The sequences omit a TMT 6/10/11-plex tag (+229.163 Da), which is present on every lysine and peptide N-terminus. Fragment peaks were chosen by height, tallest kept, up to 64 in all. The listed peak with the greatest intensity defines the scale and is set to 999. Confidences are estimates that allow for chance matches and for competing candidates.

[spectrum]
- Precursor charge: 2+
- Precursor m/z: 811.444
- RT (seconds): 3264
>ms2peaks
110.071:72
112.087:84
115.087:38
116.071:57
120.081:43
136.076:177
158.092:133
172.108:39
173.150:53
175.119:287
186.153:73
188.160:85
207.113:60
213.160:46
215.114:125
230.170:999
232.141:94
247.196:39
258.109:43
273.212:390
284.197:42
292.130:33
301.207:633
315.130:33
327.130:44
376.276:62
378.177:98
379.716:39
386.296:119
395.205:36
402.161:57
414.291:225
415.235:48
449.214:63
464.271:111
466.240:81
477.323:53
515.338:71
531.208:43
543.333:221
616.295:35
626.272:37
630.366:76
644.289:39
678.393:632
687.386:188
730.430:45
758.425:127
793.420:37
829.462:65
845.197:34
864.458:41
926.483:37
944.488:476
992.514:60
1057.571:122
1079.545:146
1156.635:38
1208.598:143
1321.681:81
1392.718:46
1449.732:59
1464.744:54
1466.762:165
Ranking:
#1 AIESGAADLVAYGR, 99%
Calculated mass: 1620.8674 Da | From protein: 12-oxophytodienoate reductase 1 (KIW84_060012, A0A9D4VYV4) | Protein's organism: Pisum sativum | Neutral mass: 1620.873 Da
Labelled peaks:
112.09,imm. R-NH3
136.08,imm. Y
158.09,y1-NH3
175.12,y1
213.16,int(LV)
215.11,y2-NH3
230.17,cleaved tag
232.14,y2
258.11,int(AAD)
273.21,a1
284.20,int(LVA)
292.13,int(AYG)
301.21,b1
315.13,int(GAAD)
378.18,y3-NH3
386.30,a2
395.21,y3
414.29,b2
449.21,y4-NH3
466.24,y4
515.34,a3
543.33,b3
630.37,b4
678.39,y6
687.39,b5
730.43,a6
758.43,b6
793.42,y7
829.46,b7
864.46,y8
926.48,b8-H2O
944.49,b8
992.51,y10
1057.57,b9
1079.55,y11
1156.64,b10
1208.60,y12
1321.68,y13

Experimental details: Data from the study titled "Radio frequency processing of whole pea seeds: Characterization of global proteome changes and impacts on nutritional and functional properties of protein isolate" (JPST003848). Organism of origin: Lathyrus oleraceus subsp. oleraceus. Sample conditions: material: seed protein isolate. The protease used was trypsin. MS/MS on Q Exactive, fragmentation by HCD.